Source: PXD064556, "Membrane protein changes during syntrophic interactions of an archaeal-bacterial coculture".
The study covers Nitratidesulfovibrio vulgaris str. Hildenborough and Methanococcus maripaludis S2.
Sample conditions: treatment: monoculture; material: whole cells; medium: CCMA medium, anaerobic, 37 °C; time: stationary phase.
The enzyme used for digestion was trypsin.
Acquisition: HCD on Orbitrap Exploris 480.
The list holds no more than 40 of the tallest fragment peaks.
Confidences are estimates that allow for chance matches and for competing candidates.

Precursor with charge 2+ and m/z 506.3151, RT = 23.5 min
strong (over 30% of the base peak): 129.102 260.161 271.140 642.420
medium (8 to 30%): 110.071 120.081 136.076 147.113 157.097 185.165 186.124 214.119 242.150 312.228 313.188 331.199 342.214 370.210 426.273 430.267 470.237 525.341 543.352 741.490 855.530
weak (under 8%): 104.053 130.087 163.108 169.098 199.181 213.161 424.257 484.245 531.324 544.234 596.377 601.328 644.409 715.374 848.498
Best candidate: GVNVVLVAP[+15.9949]K (likely, 75%); else another sequence or form (unlikely, 25%)
Neutral mass: 1010.616 Da
Peak assignments: [(147.113, "y1"), (260.161, "y2"), (331.199, "y3"), (430.267, "y4"), (543.352, "y5"), (642.420, "y6"), (741.490, "y7"), (855.530, "y8"), (157.097, "b2"), (271.140, "b3"), (370.210, "b4"), (130.087, "y1-NH3"), (242.150, "y2-H2O"), (313.188, "y3-H2O"), (129.102, "a2"), (342.214, "a4"), (185.165, "int VL-CO"), (186.124, "int VN-CO"), (213.161, "int VL"), (214.119, "int VN"), (312.228, "int VVL"), (426.273, "int NVVL")]